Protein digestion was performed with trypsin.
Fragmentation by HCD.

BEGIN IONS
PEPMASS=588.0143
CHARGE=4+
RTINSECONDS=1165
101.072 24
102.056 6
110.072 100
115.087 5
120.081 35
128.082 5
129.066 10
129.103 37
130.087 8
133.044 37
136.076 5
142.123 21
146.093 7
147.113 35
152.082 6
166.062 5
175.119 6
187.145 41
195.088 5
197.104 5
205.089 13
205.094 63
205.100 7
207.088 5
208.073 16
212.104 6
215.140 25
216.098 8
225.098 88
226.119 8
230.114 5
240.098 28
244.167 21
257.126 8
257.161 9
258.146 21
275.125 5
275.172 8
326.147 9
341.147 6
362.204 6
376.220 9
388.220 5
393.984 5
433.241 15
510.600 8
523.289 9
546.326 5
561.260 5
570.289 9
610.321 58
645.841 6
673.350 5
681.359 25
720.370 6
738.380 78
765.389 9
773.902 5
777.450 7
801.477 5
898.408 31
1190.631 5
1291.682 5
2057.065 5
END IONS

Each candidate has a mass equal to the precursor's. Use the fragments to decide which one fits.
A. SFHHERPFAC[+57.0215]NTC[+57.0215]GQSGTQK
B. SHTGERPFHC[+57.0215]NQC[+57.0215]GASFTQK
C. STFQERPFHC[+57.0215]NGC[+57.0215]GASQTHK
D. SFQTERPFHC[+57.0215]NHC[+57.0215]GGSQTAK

Answer B: SHTGERPFHC[+57.0215]NQC[+57.0215]GASFTQK. Matching the b and y ions to the spectrum gives 4 for A, 10 for B, 1 for C and 1 for D.

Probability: 0.99
Assignments: {"imm(Q)": 101.072, "imm(E)": 102.056, "imm(H)": 110.072, "imm(F)": 120.081, "int(GA)": 129.066, "y(1)-H2O": 129.103, "y(1)-NH3": 130.087, "imm(C(cam))": 133.044, "y(1)": 147.113, "a(2)": 197.104, "b(2)-H2O": 207.088, "int(TQ-H2O)": 212.104, "int(GAS)": 216.098, "b(2)": 225.098, "int(TQ)": 230.114, "y(2)-H2O": 257.161, "y(2)-NH3": 258.146, "y(2)": 275.172, "b(3)": 326.147, "y(3)": 376.220, "y(4)": 523.289, "y(5)": 610.321, "y(6)": 681.359, "y(7)-H2O": 720.370, "y(7)": 738.380, "y(8)": 898.408}